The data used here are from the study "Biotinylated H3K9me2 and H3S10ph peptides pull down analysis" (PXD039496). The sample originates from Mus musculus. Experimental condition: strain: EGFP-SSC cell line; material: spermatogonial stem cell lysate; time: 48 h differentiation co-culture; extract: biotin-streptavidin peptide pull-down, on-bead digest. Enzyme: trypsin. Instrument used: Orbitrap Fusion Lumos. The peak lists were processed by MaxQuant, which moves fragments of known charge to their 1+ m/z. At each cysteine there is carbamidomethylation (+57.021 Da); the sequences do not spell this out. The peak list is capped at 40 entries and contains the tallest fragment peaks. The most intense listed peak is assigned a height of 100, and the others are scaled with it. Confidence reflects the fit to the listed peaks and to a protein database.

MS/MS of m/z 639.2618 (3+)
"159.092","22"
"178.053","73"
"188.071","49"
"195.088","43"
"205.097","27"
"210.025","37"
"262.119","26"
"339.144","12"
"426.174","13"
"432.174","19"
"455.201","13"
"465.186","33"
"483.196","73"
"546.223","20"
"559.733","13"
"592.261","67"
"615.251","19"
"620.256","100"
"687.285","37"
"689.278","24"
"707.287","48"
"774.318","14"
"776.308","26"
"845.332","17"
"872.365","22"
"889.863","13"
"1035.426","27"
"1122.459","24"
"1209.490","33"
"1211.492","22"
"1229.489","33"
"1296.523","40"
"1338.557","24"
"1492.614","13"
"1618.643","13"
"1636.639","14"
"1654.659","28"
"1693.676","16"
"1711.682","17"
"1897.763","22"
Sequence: HGSGSGHSSSYGQHGSGSGW [99%]
PTMs: none | Chemical formula: C78H106N28O30 | Intensity explained: 75% | Backbone bonds with an ion: 13 of 19 | Protein: Hornerin (HRNR, Q86YZ3) | Precursor neutral mass: 1914.764 Da | Termini: one end was not made by the enzyme
Peaks accounted for: 159.092 = imm(W); 195.088 = b2; 205.097 = y1; 262.119 = y2; 339.144 = b4; 426.174 = b5; 432.174 = b10-H2O(2+); 455.201 = a6; 465.186 = b6-H2O; 483.196 = b6; 592.261 = a7; 615.251 = b13(2+); 620.256 = b7; 687.285 = y7; 689.278 = b8-H2O; 707.287 = b8; 776.308 = b9-H2O; 872.365 = y9; 889.863 = y19(2+); 1035.426 = y10; 1122.459 = y11; 1209.490 = y12; 1211.492 = b13-H2O; 1229.489 = b13; 1296.523 = y13; 1636.639 = b18-H2O; 1654.659 = b18; 1693.676 = b19-H2O; 1711.682 = b19